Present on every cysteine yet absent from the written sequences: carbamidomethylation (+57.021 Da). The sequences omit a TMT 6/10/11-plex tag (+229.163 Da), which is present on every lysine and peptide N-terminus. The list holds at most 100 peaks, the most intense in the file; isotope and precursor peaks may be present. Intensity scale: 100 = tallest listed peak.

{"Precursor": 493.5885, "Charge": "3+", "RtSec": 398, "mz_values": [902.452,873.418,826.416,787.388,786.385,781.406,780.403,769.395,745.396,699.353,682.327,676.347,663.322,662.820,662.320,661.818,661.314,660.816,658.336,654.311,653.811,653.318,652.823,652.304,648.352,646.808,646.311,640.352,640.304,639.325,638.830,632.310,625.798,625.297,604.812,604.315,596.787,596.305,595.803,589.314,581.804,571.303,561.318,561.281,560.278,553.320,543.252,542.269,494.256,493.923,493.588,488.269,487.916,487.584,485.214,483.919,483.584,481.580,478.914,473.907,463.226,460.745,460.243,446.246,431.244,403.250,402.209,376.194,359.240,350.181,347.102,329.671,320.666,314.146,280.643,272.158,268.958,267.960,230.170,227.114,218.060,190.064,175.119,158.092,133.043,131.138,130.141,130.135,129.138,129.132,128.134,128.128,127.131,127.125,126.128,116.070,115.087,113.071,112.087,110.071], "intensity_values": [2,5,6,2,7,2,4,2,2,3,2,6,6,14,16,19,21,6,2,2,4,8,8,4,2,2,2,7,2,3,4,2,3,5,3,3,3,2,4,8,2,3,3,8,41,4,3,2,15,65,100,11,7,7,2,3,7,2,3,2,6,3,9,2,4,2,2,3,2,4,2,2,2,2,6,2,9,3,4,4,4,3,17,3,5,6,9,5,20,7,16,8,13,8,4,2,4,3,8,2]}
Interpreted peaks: 175.119 y1, 376.194 y3, 463.226 y4, 560.278 y5, 280.643 y5²⁺, 402.209 y7²⁺, 596.787 y12²⁺, 431.244 b3, 488.269 b4, 589.314 b5, 676.347 b6, 460.243 b8²⁺, 595.803 b11²⁺, 652.823 b12²⁺, 158.092 y1-NH3, 542.269 y5-H2O, 543.252 y5-NH3, 699.353 y6-NH3, 350.181 y6-NH3²⁺, 786.385 y7-NH3, 873.418 y8-NH3, 571.303 b5-H2O, 658.336 b6-H2O, 902.452 b8-NH3, 403.250 a3, 561.318 a5, 648.352 a6, 487.584 parent-H2O³⁺, 493.588 parent³⁺, 112.087 immonium R-NH3, 230.170 tag ion, 126.128 tag reporter, 127.125 tag reporter, 127.131 tag reporter, 128.128 tag reporter, 128.134 tag reporter, 129.132 tag reporter, 129.138 tag reporter, 130.135 tag reporter, 130.141 tag reporter, 131.138 tag reporter, 460.745 b8²⁺ isotope, 487.916 parent-H2O³⁺ isotope, 493.923 parent³⁺ isotope, 494.256 parent³⁺ 2nd isotope, 561.281 y5 isotope, 596.305 b11²⁺ isotope, 787.388 y7-NH3 isotope
What it could be:
1) GGSGTSSRPSSNR [0.99]
Modified residues: only the fixed ones
Theoretical neutral mass: 1477.7436 Da
Mass error: +0.0 ppm
Bonds covered: 10 of 12
Protein: Vimentin (Vim, P20152)
Location: 16-28
Observed mass: 1477.744 Da
Cleavage: one end was not made by the enzyme

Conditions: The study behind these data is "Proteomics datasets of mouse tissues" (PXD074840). The sample material stems from Mus musculus. Recorded for this sample: strain: C57BL/6N; sex: male and female mixed in TMT set. The proteins underwent trypsin digestion. The peptide ions were fragmented by HCD; the mass spectrometer was Orbitrap Exploris 240.